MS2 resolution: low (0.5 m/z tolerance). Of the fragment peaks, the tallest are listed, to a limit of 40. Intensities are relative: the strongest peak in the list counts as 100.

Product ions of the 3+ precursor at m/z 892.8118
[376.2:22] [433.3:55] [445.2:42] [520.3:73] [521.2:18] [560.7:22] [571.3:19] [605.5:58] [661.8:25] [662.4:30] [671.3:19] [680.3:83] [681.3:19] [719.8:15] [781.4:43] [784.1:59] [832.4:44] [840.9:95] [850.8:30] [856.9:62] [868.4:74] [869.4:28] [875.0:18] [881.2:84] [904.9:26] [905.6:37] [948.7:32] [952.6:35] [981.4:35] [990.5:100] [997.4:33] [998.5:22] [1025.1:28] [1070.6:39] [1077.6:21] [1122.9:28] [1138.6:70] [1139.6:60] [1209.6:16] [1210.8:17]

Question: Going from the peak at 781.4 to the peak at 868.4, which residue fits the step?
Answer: They sit 87.0 apart, and that matches serine (S) (residue mass 87.0).

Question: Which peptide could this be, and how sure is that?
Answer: (+229.16)-TNPPSLLSVALDELESTC(+57.02)SGK(+229.16)
Conf.: 99%

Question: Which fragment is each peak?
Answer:
y1	376.2
y2	433.3
b2	445.2
y3	520.3
y3 M+1	521.2
b10++	605.5
b11++	661.8
y4	680.3
y4 M+1	681.3
b12++	719.8
y5	781.4
b13++	784.1
b14++	840.9
y6	868.4
y6 M+1	869.4
b15++	904.9
b16++	948.7
b7	952.6
y7	997.4
y7 M+1	998.5
b19++	1122.9
b9	1138.6
b9 M+1	1139.6
b10	1209.6

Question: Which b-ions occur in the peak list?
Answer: b2, b7, b9, b10, b11, b12, b13, b14, b15, b16 and b19.

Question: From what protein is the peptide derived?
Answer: MICOS complex subunit MIC60 (MIC60, P36112), residues 402 to 422.

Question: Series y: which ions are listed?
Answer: y1, y2, y3, y4, y5, y6 and y7.

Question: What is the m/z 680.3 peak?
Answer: m/z 680.3 is identified as y4, representing the last 4 residues (CSGK), charge 1+.